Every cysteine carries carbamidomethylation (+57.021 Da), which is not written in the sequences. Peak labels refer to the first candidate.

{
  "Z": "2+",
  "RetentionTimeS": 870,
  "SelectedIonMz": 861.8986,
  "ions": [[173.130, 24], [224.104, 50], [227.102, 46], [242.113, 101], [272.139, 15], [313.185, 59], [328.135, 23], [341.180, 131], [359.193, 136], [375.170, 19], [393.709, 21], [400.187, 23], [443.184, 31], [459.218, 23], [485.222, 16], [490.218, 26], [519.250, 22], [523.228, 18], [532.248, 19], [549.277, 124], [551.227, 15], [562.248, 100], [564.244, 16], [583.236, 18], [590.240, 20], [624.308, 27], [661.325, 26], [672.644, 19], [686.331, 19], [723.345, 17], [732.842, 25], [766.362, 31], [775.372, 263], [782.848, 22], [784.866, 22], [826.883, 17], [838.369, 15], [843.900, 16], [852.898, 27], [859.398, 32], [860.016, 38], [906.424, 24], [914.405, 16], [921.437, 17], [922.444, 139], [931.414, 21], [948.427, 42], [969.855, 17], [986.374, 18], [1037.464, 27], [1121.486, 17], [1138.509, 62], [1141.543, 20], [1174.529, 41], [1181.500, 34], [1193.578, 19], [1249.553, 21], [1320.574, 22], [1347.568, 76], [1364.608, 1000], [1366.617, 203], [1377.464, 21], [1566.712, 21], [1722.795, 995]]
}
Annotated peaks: 227.102 -> internal PE, 242.113 -> b3-H2O, 272.139 -> y2-NH3, 341.180 -> b4-H2O, 359.193 -> b4, 532.248 -> y4-NH3, 549.277 -> y4, 590.240 -> internal PETDF, 686.331 -> b7, 723.345 -> y12-H2O++, 775.372 -> y6, 852.898 -> prec-H2O++, 922.444 -> y7, 948.427 -> b9, 1037.464 -> y8, 1121.486 -> y9-NH3, 1138.509 -> y9, 1174.529 -> b11, 1249.553 -> y10-H2O, 1347.568 -> y11-NH3, 1364.608 -> y11, 1722.795 -> prec
Possible peptides:
1. ASTVPETDFPEPYNR, probability 0.90
Modified residues: none | Chemical formula: C76H111N19O27 | Calculated monoisotopic mass: 1721.7897 Da | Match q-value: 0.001 | Taxon: Halobacterium salinarum

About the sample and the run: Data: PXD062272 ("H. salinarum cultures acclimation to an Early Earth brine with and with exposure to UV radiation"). Species: Halobacterium salinarum NRC-1. Conditions of this sample: strain: NRC-1; material: cell envelope extract; extract: cell envelope proteins, tryptic digest. Proteolysis: trypsin. What were the spectra measured on? maXis.